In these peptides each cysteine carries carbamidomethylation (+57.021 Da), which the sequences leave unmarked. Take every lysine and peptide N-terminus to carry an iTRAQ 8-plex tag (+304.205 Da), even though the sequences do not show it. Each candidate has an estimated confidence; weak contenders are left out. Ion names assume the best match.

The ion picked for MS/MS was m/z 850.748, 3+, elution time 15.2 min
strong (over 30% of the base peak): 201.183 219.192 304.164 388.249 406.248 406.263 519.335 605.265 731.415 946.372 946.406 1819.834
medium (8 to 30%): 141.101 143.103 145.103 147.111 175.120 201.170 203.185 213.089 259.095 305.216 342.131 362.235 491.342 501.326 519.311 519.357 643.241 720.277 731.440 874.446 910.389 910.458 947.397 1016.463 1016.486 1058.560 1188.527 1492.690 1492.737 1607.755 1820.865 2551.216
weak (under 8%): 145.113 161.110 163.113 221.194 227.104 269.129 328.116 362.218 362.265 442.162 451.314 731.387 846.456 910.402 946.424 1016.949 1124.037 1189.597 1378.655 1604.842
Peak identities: y1 +R at 175.120; y2 +E at 304.164; y4 +WD at 605.265; y7 +PED at 946.406; y9 +NK at 1492.737; y10 +D at 1607.755; y12 +PD at 1819.834; y14²⁺ +PD at 1016.463; b1 +T at 406.263; b2 +I at 519.335; b4 +PD at 731.415; b9 at 1604.842; b14²⁺ at 1124.037; b2-H2O at 501.326; a2 at 491.342; internal-DPD at 328.116; internal-PED at 342.131
Putative IDs:
- TIPDPDDNKPEDWDER | 0.99
Modifications: only the fixed ones
Bond coverage: 9 of 15
Neutral mass: 2549.222 Da

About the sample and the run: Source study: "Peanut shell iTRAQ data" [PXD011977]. This sample is of Arachis hypogaea origin. Recorded for this sample: run type: fraction series; material: shell; extract: high-pH reversed-phase peptide fraction; itraq channels: mixed treatment conditions. Protein cleavage by trypsin. Spectra were acquired on TripleTOF 5600.